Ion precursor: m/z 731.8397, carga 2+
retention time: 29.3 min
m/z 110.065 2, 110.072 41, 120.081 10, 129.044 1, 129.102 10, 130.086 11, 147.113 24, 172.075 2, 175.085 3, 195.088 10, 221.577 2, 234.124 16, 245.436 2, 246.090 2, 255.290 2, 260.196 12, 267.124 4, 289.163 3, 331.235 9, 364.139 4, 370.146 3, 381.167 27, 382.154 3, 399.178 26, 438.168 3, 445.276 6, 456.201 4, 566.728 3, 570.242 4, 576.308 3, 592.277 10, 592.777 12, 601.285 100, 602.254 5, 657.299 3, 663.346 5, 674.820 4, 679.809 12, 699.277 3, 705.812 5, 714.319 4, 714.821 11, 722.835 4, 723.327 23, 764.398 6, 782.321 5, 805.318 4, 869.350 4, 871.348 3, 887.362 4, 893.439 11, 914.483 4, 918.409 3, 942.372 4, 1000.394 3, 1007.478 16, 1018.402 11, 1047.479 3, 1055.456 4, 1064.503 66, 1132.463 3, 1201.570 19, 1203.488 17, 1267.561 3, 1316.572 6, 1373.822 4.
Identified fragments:
* 147.113 = y_1 +K
* 260.196 = y_2 +L
* 331.235 = y_3 +A
* 445.276 = y_4 +N
* 576.308 = y_5 +M
* 663.346 = y_6 +S
* 764.398 = y_7 +T
* 893.439 = y_8 +E
* 1007.478 = y_9 +N
* 1064.503 = y_10 +G
* 1201.570 = y_11 +H
* 601.285 = y_11²⁺
* 674.820 = y_12²⁺ +F
* 399.178 = b_3 +NFH
* 456.201 = b_4 +G
* 570.242 = b_5 +N
* 699.277 = b_6 +E
* 887.362 = b_8 +TS
* 1018.402 = b_9 +M
* 1132.463 = b_10 +N
* 566.728 = b_10²⁺
* 1203.488 = b_11 +A
* 602.254 = b_11²⁺
* 1316.572 = b_12 +L
* 129.102 = y_1-H2O
* 130.086 = y_1-NH3
* 1047.479 = y_10-NH3
* 592.277 = y_11-H2O²⁺
* 592.777 = y_11-NH3²⁺
* 381.167 = b_3-H2O
* 382.154 = b_3-NH3
* 782.321 = b_7-H2O
* 869.350 = b_8-H2O
* 1000.394 = b_9-H2O
* 234.124 = a_2
* 722.835 = precursor-H2O²⁺
* 723.327 = precursor-NH3²⁺
* 195.088 = HG internal
* 246.090 = MN internal
* 110.072 = imm(H)
* 120.081 = imm(F)
Sequence: NFHGNETSMNALK
Confidence: confident
Modifications: none; Elemental formula: C61H95N19O21S; Precursor mass error: -1.5 ppm; Share of listed intensity explained: 85%

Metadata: The sample was sourced from Homo sapiens. The technique used to fragment the peptides was HCD.